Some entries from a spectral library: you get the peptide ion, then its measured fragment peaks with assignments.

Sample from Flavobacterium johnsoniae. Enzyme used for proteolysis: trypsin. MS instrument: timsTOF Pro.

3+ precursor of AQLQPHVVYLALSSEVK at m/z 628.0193
(225.12,327); (256.77,168); (372.20,183)
(387.15,168); (430.22,277); (470.24,163)
(504.79,540); (527.30,267); (542.30,297)
(547.33,243); (549.29,238) = y5+; (554.63,158)
(575.82,262); (607.66,292); (616.01,381)
(616.66,144); (637.77,406); (645.34,327) = y6-NH3+
(653.26,312); (657.37,153); (662.36,431) = y6+
(663.38,307); (692.37,396); (700.86,277)
(721.41,1000) = y13++; (733.41,193) = y7+; (734.37,158)
(734.42,238); (736.38,312); (747.44,228)
(748.38,218); (759.92,332); (770.37,228)
(774.42,302) = b7+; (776.43,352) = y14-H2O++; (783.42,198)
(785.95,376); (792.37,178); (838.47,203)
(841.97,495) = y15++; (843.46,277); (846.51,376) = y8+
(856.41,252); (871.34,243); (873.51,183) = b8+
(874.43,188); (877.42,322); (893.53,153)
(898.01,317); (932.51,203); (949.46,228)
(998.44,203); (1004.52,119); (1009.54,188) = y9+
(1036.55,213) = b9+; (1040.07,327); (1046.48,188)
(1108.59,257); (1108.62,243) = y10+; (1123.66,163)
(1149.66,144) = b10+; (1171.51,188); (1211.66,84)
(1220.69,114) = b11+
Match confidence: very high, 99%